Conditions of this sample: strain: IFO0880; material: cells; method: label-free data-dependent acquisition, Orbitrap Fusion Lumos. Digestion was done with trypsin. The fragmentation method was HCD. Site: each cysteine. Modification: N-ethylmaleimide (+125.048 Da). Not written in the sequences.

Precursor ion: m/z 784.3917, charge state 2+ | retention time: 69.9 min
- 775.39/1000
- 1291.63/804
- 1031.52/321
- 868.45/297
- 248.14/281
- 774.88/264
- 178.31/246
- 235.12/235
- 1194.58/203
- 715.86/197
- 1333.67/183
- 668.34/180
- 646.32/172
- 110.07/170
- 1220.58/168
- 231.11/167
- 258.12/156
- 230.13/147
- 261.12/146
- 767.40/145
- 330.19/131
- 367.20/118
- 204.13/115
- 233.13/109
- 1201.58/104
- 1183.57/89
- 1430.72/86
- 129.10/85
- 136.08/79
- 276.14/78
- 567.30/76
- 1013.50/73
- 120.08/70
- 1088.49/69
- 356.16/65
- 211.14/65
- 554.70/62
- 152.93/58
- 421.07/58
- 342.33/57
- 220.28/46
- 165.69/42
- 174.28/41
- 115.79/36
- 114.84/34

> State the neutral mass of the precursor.
Neutral mass: 1566.769 Da; formula: (m/z − 1.00728) × 2.

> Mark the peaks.
204.13 is y2 +GK | 367.20 is y3 +Y | 1220.58 is y10 | 1333.67 is y11 +L | 1430.72 is y12 +P | 715.86 is y12²⁺ | 235.12 is b2 +HP | 1088.49 is b9 | 1201.58 is b10 +L | 129.10 is y1-H2O | 330.19 is b3-H2O | 1183.57 is b10-H2O | 775.39 is prec-H2O²⁺ | 110.07 is imm H | 136.08 is imm Y

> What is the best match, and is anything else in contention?
HPLYDYIEGLYGK, 99%

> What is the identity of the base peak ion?
m/z 775.39 is identified as prec-H2O²⁺, representing the whole peptide after loss of water.